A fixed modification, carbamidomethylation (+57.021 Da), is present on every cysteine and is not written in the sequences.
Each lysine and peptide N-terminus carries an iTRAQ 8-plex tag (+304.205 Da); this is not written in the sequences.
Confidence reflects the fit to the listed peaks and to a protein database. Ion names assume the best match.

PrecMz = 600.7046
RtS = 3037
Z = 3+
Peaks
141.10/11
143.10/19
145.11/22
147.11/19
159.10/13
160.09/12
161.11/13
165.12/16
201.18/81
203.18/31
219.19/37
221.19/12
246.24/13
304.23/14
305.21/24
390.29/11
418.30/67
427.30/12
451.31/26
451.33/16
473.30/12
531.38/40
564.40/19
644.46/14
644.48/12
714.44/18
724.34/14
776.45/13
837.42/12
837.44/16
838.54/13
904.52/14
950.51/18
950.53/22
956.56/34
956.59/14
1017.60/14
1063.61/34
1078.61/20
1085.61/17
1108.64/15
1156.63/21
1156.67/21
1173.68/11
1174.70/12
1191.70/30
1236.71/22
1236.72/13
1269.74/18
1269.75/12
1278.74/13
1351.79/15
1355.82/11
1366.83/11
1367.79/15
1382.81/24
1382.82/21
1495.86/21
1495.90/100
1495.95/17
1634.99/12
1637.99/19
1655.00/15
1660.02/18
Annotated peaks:
451.31 y1 +K
564.40 y2 +L
950.53 y5 +EPC
1382.82 y6 +K
418.30 b1 +L
1236.72 b5
390.29 a1
305.21 intact tag
Proposed sequence: LKEPCLK
Confidence: probable
Chemical formula: C60[13C]21H142N19[15N]3O20S
Matched intensity: 15%
Bonds covered: 4 of 6
Protein: Dynamin-2 (Dnm2, P39054)
Protein positions: 420-426
Protein's organism: Mus musculus

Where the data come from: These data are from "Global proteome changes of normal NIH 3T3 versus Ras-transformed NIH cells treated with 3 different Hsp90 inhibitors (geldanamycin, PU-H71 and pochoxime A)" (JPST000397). Taxon: Mus musculus. Sample details: material: cultured fibroblast cells; time: 24 h treatment; medium: DMEM with 10% fetal bovine serum; mixed in run: normal NIH-3T3 and Ras-transformed NIH-3T3 cells treated with vehicle (DMSO), geldanamycin, PU-H71 or pochoxime A. The proteins had been digested by trypsin. Acquired on TripleTOF 5600.